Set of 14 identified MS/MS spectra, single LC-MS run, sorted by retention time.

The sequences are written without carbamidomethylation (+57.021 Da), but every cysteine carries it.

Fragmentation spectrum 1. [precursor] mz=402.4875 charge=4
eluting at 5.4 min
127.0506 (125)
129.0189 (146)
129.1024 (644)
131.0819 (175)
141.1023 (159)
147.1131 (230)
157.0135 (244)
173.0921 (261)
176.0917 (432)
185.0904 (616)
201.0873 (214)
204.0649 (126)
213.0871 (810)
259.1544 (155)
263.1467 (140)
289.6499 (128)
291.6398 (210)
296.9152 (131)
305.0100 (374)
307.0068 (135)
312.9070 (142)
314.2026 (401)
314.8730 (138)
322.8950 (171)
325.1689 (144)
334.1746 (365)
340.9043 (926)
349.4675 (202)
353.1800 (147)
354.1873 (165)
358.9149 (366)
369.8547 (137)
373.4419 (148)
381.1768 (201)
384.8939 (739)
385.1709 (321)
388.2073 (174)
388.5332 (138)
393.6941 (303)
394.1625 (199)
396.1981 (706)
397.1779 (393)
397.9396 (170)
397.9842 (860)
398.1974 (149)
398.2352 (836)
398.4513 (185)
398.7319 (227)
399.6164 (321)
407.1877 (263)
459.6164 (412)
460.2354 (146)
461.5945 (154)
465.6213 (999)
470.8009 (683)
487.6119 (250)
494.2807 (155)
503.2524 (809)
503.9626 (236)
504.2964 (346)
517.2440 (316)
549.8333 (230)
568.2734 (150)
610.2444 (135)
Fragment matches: {"147.1131": "y1+ +K", "470.8009": "y9++", "314.2026": "y9+++", "549.8333": "y11++ +SA", "465.6213": "y14+++ +PAK", "349.4675": "y14++++", "503.9626": "y15+++ +D", "213.0871": "b2+ +PD", "381.1768": "b4+ +PA", "334.1746": "b7++ +KSA", "487.6119": "b15+++", "129.1024": "y1-H2O+", "289.6499": "b6-H2O++", "325.1689": "b7-H2O++", "185.0904": "a2+", "353.1800": "a4+", "397.9842": "p-H2O++++", "398.2352": "p-NH3++++", "504.2964": "y15+++ 13C"}
Best match: PDPAKSAPAPKKGSKK, 0.90
Chemical formula: C71H123N21O21; Precursor mass error: +0.4 ppm; Explained intensity: 41%

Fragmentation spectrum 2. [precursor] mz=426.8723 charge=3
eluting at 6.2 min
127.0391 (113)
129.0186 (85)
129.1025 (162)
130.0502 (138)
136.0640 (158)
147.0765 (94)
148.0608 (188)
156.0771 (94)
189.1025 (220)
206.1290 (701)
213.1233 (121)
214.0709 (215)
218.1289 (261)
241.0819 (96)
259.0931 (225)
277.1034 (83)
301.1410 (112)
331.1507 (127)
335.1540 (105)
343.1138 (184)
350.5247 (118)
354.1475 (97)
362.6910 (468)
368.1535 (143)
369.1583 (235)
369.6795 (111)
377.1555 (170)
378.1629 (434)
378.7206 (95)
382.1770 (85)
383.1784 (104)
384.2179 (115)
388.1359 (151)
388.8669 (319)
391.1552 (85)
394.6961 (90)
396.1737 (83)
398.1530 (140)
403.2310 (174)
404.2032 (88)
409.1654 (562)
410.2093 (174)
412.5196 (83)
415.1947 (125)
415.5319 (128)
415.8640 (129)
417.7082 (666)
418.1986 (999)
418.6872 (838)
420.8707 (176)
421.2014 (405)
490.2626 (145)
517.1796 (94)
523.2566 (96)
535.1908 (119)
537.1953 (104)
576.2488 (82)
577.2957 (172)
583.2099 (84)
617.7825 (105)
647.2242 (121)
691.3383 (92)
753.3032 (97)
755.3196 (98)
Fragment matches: {"403.2310": "y3+ +LRD", "490.2626": "y4+ +S", "577.2957": "y5+ +S", "691.3383": "y7+ +GG", "523.2566": "y10-NH3++", "420.8707": "p-H2O+++", "421.2014": "p-NH3+++"}
Best match: TDRSQGGSSLRD, 0.90
Chemical formula: C48H83N19O22; Precursor mass error: -0.7 ppm; Explained intensity: 10%; Protein: Lysosomal alpha-mannosidase (MAN2B1, O00754); Residues: 795-806; Taxon: Homo sapiens

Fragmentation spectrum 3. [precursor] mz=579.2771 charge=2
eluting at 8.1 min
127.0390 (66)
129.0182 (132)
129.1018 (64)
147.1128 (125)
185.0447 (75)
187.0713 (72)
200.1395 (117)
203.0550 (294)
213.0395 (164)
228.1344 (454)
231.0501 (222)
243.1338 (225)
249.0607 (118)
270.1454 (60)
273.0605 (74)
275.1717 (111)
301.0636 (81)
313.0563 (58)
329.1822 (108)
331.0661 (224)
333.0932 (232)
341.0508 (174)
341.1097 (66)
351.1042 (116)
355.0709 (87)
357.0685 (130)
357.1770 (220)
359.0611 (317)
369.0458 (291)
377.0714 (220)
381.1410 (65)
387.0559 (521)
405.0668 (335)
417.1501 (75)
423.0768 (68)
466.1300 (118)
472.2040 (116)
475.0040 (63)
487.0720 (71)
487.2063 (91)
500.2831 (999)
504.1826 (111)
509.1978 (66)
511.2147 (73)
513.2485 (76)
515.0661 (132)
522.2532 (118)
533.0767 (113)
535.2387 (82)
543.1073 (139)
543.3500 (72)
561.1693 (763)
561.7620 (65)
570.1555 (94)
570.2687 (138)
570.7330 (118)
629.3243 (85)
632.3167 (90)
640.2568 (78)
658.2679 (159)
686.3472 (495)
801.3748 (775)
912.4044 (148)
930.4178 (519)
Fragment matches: {"147.1128": "y1+ +K", "275.1717": "y2+ +Q", "500.2831": "y4+ +PQ", "629.3243": "y5+ +E", "686.3472": "y6+ +G", "801.3748": "y7+ +D", "930.4178": "y8+ +E", "522.2532": "y9++ +L", "228.1344": "b3+ +GGL", "357.1770": "b4+ +E", "472.2040": "b5+ +D", "658.2679": "b7+ +GE", "129.1018": "y1-H2O+", "912.4044": "y8-H2O+", "513.2485": "y9-H2O++", "511.2147": "b6-H2O+", "640.2568": "b7-H2O+", "200.1395": "a3+", "329.1822": "a4+", "570.2687": "p-H2O++", "187.0713": "GE internal", "243.1338": "LE internal"}
Best match: GGLEDGEPQQK, 0.99
Chemical formula: C47H76N14O20; Precursor mass error: +3.1 ppm; Explained intensity: 45%; Protein: Zinc phosphodiesterase ELAC protein 2 (ELAC2, Q9BQ52); Residues: 801-811; Taxon: Homo sapiens

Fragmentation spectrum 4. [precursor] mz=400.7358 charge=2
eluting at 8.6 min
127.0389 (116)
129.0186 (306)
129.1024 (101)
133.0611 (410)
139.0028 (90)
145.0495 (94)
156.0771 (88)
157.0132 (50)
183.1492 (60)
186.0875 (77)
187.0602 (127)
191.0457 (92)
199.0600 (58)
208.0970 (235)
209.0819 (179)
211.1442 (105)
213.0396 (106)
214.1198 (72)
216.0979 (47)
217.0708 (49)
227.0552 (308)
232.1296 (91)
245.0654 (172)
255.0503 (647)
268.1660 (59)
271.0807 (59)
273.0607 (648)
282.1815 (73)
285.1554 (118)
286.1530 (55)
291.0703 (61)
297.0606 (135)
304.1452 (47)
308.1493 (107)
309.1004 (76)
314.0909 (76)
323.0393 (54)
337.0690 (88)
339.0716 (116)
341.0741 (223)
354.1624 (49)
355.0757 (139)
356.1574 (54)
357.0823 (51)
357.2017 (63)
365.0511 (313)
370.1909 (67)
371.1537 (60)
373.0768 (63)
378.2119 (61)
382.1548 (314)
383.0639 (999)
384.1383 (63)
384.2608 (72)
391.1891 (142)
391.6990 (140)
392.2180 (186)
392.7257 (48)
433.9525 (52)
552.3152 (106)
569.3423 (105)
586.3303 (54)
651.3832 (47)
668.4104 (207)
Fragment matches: {"133.0611": "y1+ +N", "232.1296": "y2+ +V", "384.2608": "b4+", "569.3423": "b6+ +AN", "668.4104": "b7+ +V", "214.1198": "y2-H2O+", "552.3152": "b6-NH3+", "651.3832": "b7-NH3+", "392.2180": "p-NH3++"}
Best match: AKALANVN, 0.90
Chemical formula: C34H61N11O11; Precursor mass error: +2.3 ppm; Explained intensity: 14%; Protein: Large ribosomal subunit protein P1 (RPLP1, P05386); Residues: 48-55; Taxon: Homo sapiens

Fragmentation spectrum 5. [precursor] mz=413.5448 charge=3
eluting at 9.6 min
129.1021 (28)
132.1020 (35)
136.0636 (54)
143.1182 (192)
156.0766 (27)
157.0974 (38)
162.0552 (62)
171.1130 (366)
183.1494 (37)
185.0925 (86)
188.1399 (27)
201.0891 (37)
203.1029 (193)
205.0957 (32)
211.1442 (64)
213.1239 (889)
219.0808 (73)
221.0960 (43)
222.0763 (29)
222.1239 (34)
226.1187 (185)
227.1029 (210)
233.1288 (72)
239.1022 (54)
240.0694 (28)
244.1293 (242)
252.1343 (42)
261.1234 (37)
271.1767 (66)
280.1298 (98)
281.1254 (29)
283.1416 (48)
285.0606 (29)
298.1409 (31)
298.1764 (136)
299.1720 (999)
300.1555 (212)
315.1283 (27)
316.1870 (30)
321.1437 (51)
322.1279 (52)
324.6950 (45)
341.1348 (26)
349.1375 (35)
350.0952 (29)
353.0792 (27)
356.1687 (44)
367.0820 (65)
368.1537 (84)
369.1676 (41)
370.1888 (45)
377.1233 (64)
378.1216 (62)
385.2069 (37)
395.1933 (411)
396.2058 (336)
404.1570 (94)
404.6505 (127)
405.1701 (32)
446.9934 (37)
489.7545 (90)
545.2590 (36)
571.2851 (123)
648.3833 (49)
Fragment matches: {"132.1020": "y1+ +L", "648.3833": "y6+", "324.6950": "y6++", "489.7545": "y9++ +DQS", "571.2851": "y10++ +Y", "261.1234": "b2+ +PY", "545.2590": "b10-H2O++", "233.1288": "a2+"}
Best match: PYDQSPGPKHL, 0.90
Chemical formula: C56H83N15O17; Precursor mass error: +2.8 ppm; Explained intensity: 7%; Protein: Growth hormone-inducible transmembrane protein (GHITM, Q9H3K2); Residues: 181-191; Taxon: Homo sapiens

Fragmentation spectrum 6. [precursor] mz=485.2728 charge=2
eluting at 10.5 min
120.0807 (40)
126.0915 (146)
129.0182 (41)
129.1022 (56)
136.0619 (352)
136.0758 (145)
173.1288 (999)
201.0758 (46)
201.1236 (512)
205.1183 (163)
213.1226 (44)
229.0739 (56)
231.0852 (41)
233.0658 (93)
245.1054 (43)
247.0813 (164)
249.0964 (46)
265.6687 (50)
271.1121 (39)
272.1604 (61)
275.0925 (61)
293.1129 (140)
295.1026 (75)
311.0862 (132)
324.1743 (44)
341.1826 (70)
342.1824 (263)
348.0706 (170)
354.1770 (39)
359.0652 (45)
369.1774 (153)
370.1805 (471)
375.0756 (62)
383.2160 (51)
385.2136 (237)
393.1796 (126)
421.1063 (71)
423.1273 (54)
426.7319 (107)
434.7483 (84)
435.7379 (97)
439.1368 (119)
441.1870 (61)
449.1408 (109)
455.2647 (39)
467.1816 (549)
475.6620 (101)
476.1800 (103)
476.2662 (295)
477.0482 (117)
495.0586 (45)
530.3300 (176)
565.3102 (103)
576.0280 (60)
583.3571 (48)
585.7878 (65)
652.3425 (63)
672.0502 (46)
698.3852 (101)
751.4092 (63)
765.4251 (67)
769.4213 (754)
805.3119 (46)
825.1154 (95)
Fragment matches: {"205.1183": "y2+ +SV", "455.2647": "y4+ +IH", "583.3571": "y5+ +K", "698.3852": "y6+ +D", "769.4213": "y7+ +A", "385.2136": "y7++", "434.7483": "y8++ +V", "201.1236": "b2+ +TV", "272.1604": "b3+ +A", "765.4251": "b7+", "383.2160": "b7++", "426.7319": "b8++ +S", "341.1826": "y6-NH3++", "751.4092": "y7-H2O+", "369.1774": "b4-H2O+", "173.1288": "a2+", "476.2662": "p-H2O++"}
Best match: TVADKIHSV, 0.99
Chemical formula: C42H72N12O14; Precursor mass error: +2.0 ppm; Explained intensity: 43%; Protein: Dual specificity protein phosphatase 14 (DUSP14, O95147); Residues: 92-100; Taxon: Homo sapiens

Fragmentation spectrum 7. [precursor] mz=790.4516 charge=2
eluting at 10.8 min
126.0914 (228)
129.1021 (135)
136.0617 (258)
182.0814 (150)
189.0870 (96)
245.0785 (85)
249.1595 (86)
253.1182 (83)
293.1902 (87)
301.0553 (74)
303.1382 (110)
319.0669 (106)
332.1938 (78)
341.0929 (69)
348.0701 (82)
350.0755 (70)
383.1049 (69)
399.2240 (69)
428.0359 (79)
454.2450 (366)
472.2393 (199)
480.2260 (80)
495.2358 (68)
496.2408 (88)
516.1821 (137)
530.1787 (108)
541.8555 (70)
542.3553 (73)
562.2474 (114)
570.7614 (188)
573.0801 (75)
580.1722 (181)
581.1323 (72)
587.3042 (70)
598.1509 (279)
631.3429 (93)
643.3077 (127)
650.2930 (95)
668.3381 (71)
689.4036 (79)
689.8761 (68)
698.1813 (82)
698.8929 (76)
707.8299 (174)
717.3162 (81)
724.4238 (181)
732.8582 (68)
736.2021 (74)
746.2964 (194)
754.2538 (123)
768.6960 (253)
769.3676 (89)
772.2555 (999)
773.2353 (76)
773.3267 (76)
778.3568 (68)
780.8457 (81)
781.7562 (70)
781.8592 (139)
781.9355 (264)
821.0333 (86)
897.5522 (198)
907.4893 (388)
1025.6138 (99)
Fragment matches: {"332.1938": "y3+ +KAN", "897.5522": "y9+", "1025.6138": "y11+ +GA", "724.4238": "b15++", "689.8761": "y14-NH3++", "781.9355": "p-NH3++"}
Best match: ALQQNGAPGIAKVKAN, 0.90
Chemical formula: C68H118N22O21; Precursor mass error: +2.8 ppm; Explained intensity: 10%; Protein: Very long chain fatty acid elongase 1 (ELOVL1, Q9BW60); Residues: 264-279; Taxon: Homo sapiens

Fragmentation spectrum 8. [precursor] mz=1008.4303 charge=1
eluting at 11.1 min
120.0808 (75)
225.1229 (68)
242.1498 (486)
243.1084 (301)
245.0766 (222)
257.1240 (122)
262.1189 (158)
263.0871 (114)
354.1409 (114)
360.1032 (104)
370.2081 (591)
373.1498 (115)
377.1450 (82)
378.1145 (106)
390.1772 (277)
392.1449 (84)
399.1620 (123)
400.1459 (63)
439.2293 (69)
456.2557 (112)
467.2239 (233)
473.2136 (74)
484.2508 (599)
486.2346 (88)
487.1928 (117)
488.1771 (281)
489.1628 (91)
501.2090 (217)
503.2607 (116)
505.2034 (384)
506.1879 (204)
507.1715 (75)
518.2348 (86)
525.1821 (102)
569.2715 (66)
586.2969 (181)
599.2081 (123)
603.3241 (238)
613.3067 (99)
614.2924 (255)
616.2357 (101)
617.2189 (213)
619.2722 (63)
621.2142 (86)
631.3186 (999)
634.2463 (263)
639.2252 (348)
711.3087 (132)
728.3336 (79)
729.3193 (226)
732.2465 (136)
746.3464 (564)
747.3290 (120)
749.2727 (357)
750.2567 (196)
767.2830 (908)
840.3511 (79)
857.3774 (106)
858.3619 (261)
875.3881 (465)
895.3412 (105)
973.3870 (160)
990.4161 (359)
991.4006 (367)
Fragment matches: {"263.0871": "y2+ +ED", "378.1145": "y3+ +D", "525.1821": "y4+ +F", "639.2252": "y5+ +N", "767.2830": "y6+ +Q", "895.3412": "y7+ +Q", "242.1498": "b2+ +LQ", "370.2081": "b3+ +Q", "484.2508": "b4+ +N", "631.3186": "b5+ +F", "746.3464": "b6+ +D", "875.3881": "b7+ +E", "245.0766": "y2-H2O+", "360.1032": "y3-H2O+", "507.1715": "y4-H2O+", "621.2142": "y5-H2O+", "749.2727": "y6-H2O+", "750.2567": "y6-NH3+", "467.2239": "b4-NH3+", "613.3067": "b5-H2O+", "614.2924": "b5-NH3+", "728.3336": "b6-H2O+", "729.3193": "b6-NH3+", "857.3774": "b7-H2O+", "858.3619": "b7-NH3+", "456.2557": "a4+", "603.3241": "a5+", "990.4161": "p-H2O+", "991.4006": "p-NH3+", "243.1084": "QN internal", "257.1240": "QQ internal", "262.1189": "NF internal", "377.1450": "NFD internal", "390.1772": "QNF internal", "392.1449": "FDE internal", "505.2034": "QNFD internal", "506.1879": "NFDE internal", "518.2348": "QQNF internal", "120.0808": "imm F"}
Best match: LQQNFDED, 0.99
Chemical formula: C42H61N11O18; Precursor mass error: +3.4 ppm; Explained intensity: 77%; Protein: UV excision repair protein RAD23 homolog B (RAD23B, P54727); Residues: 402-409; Taxon: Homo sapiens

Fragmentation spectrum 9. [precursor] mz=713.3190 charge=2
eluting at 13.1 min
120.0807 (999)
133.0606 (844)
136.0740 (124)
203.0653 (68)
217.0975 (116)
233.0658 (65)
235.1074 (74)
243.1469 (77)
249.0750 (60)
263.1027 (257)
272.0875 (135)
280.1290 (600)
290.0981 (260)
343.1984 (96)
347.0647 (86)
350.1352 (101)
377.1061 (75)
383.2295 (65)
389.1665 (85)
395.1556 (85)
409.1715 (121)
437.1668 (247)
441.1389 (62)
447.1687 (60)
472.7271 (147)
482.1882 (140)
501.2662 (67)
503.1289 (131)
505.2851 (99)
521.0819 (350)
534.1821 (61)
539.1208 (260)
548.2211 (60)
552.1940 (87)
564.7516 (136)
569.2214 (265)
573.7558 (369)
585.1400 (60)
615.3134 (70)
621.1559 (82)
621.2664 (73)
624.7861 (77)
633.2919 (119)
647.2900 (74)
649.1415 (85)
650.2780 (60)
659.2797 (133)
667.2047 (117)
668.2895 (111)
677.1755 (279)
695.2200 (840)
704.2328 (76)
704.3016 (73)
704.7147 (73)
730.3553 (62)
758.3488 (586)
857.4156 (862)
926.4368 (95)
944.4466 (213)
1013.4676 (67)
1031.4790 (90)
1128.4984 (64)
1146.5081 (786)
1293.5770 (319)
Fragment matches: {"133.0606": "y1+ +N", "280.1290": "y2+ +F", "395.1556": "y3+ +D", "482.1882": "y4+ +S", "569.2214": "y5+ +S", "668.2895": "y6+ +V", "659.2797": "b5+", "758.3488": "b6+ +V", "857.4156": "b7+ +V", "944.4466": "b8+ +S", "472.7271": "b8++", "1031.4790": "b9+ +S", "1146.5081": "b10+ +D", "573.7558": "b10++", "1293.5770": "b11+ +F", "647.2900": "b11++", "263.1027": "y2-NH3+", "552.1940": "y5-NH3+", "650.2780": "y6-H2O+", "926.4368": "b8-H2O+", "1013.4676": "b9-H2O+", "1128.4984": "b10-H2O+", "564.7516": "b10-H2O++", "730.3553": "a6+", "203.0653": "SD internal", "272.0875": "SSD-H2O internal", "290.0981": "SSD internal", "350.1352": "SDF internal", "389.1665": "VSSD internal", "437.1668": "SSDF internal", "120.0807": "imm F", "136.0740": "imm Y"}
Best match: YTEHQVVSSDFN, 0.99
Chemical formula: C62H88N16O23; Precursor mass error: +1.8 ppm; Explained intensity: 68%; Protein: Glyceraldehyde-3-phosphate dehydrogenase (GAPDH, P04406); Residues: 276-287; Taxon: Homo sapiens

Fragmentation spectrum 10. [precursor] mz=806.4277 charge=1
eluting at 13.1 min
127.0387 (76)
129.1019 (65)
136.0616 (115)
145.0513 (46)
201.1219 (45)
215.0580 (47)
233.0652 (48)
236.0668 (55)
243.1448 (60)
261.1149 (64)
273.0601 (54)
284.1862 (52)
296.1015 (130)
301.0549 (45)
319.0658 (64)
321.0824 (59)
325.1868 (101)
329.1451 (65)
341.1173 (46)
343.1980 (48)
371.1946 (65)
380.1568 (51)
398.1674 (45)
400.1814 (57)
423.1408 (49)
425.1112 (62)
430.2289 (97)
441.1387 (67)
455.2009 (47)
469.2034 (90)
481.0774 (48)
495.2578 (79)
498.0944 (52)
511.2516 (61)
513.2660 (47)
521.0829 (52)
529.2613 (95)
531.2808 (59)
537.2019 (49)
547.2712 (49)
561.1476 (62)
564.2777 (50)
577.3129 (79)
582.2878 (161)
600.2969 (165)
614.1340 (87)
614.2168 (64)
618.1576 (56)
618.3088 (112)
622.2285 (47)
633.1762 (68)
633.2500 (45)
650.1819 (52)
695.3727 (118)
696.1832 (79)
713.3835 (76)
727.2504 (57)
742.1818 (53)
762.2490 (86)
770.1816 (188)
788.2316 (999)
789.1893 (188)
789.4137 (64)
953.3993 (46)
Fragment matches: {"343.1980": "b4+", "430.2289": "b5+ +S", "531.2808": "b6+ +T", "618.3088": "b7+ +S", "325.1868": "b4-H2O+", "513.2660": "b6-H2O+", "600.2969": "b7-H2O+", "713.3835": "b8-H2O+", "789.4137": "p-NH3+"}
Best match: AISASTSLG, 0.90
Chemical formula: C33H59N9O14; Precursor mass error: +2.8 ppm; Explained intensity: 14%; Protein: Mitochondrial antiviral-signaling protein (MAVS, Q7Z434); Residues: 440-448; Taxon: Homo sapiens

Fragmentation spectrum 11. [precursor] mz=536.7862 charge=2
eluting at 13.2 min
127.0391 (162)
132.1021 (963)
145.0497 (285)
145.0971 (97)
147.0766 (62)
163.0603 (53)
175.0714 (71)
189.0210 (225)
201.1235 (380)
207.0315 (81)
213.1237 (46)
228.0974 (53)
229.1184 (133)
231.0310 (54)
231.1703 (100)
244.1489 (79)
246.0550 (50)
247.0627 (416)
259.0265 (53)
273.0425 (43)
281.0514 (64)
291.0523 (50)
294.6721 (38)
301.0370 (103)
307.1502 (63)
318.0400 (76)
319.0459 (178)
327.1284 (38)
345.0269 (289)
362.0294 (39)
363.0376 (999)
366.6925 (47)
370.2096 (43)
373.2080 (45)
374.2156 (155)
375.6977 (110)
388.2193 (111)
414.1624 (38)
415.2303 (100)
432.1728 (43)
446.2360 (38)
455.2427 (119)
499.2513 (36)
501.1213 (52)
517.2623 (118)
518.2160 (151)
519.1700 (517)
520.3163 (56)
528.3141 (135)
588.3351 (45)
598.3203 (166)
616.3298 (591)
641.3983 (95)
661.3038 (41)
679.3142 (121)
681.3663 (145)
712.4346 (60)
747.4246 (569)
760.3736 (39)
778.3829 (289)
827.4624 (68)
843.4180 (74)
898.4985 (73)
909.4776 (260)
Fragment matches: {"415.2303": "y4+", "528.3141": "y5+ +L", "641.3983": "y6+ +I", "712.4346": "y7+ +A", "827.4624": "y8+ +D", "898.4985": "y9+ +A", "175.0714": "b2+ +SS", "432.1728": "b5+ +ADA", "228.0974": "b3-H2O+", "414.1624": "b5-H2O+", "147.0766": "a2+"}
Best match: SSADAILGNPK, 0.90
Chemical formula: C45H77N13O17; Precursor mass error: +1.7 ppm; Explained intensity: 8%; Protein: Hemoglobin fetal subunit beta (P02081); Residues: 48-58; Taxon: Bos taurus

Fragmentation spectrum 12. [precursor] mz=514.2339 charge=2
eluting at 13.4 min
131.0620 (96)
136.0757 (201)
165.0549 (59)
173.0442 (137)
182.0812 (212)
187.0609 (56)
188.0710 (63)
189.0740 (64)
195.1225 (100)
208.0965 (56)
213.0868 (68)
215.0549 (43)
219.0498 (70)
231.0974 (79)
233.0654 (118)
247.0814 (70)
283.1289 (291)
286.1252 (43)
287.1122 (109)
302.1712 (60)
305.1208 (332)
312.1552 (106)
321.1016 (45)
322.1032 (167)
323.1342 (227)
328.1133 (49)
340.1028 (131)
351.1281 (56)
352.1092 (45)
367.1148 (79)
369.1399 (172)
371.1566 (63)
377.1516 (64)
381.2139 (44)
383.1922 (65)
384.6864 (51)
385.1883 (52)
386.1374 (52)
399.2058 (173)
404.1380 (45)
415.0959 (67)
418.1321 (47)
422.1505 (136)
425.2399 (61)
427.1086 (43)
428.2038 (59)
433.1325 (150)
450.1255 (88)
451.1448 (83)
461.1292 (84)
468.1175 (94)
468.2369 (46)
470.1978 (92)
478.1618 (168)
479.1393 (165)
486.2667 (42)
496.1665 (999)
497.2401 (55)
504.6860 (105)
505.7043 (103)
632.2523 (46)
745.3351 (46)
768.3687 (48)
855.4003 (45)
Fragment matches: {"182.0812": "y1+ +Y", "283.1289": "y2+ +T", "231.0974": "b2+ +ET", "632.2523": "b6+", "745.3351": "b7+ +I", "213.0868": "b2-H2O+", "328.1133": "b3-H2O+", "136.0757": "imm Y"}
Best match: ETDAQSITY, 0.90
Chemical formula: C43H66N10O19; Precursor mass error: +2.6 ppm; Explained intensity: 14%; Protein: Protein ENTREP3 (ENTREP3, P81408); Residues: 260-268; Taxon: Homo sapiens

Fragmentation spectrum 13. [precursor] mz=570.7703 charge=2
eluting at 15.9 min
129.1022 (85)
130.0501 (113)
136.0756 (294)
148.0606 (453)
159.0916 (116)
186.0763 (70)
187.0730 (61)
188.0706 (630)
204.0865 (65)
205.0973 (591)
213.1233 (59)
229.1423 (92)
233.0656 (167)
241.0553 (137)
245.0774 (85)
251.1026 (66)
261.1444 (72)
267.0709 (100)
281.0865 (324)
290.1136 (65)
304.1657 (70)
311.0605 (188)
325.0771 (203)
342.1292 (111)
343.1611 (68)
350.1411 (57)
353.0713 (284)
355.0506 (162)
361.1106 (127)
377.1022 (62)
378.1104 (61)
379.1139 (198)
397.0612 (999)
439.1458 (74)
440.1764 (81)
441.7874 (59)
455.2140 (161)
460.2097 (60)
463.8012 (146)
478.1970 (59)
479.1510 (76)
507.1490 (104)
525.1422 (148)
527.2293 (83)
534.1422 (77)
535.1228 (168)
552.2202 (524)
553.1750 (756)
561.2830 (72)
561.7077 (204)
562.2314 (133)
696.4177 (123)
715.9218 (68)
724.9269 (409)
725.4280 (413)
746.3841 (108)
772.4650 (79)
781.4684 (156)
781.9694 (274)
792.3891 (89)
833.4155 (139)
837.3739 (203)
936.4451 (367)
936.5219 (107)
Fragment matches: {"205.0973": "y1+ +W", "304.1657": "y2+ +V", "746.3841": "y7+", "833.4155": "y8+ +S", "837.3739": "b9+", "936.4451": "b10+ +V", "290.1136": "b3-H2O+", "460.2097": "b10-NH3++", "136.0756": "imm Y", "159.0916": "imm W"}
Best match: GSYSGKAADVW, 0.90
Chemical formula: C51H73N13O17; Precursor mass error: +1.1 ppm; Explained intensity: 17%; Protein: Tribbles homolog 2 (TRIB2, Q92519); Residues: 228-238; Taxon: Homo sapiens

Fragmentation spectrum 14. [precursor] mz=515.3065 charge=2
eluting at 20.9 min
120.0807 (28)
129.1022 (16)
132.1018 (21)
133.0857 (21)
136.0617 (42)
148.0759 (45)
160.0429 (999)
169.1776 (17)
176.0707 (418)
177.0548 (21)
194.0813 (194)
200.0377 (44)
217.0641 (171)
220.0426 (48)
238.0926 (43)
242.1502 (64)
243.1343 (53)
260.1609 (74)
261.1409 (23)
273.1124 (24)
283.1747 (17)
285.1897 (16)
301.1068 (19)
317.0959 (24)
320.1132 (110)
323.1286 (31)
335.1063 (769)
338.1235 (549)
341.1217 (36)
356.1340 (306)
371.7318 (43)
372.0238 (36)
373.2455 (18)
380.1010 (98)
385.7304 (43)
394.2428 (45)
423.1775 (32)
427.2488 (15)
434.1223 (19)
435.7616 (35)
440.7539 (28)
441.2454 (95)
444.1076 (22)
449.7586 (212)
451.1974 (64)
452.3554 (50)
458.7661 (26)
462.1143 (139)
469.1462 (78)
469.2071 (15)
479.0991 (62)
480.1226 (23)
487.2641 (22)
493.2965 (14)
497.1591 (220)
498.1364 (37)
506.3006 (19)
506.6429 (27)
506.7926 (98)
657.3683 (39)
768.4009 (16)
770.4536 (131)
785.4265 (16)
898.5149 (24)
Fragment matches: {"132.1018": "y1+ +L", "260.1609": "y2+ +Q", "373.2455": "y3+ +L", "487.2641": "b4+", "657.3683": "b6+ +GL", "770.4536": "b7+ +L", "385.7304": "b7++", "898.5149": "b8+ +Q", "449.7586": "b8++", "242.1502": "y2-H2O+", "243.1343": "y2-NH3+", "440.7539": "b8-H2O++", "441.2454": "b8-NH3++", "506.3006": "p-H2O++", "506.7926": "p-NH3++"}
Best match: KRSDGLLQL, 0.90
Chemical formula: C44H80N14O14; Precursor mass error: +0.6 ppm; Explained intensity: 15%; Protein: Pleckstrin homology-like domain family A member 1 (PHLDA1, Q8WV24); Residues: 158-166; Taxon: Homo sapiens

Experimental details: Organism(s): Homo sapiens. Conditions of this sample: strain: A375; material: melanoma cells; genotype: wild type; extract: MHC class I immunopeptides (mild acid elution); method: Orbitrap Astral, data dependent acquisition. The peptides were analyzed without enzymatic digestion. The spectra were recorded with HCD fragmentation.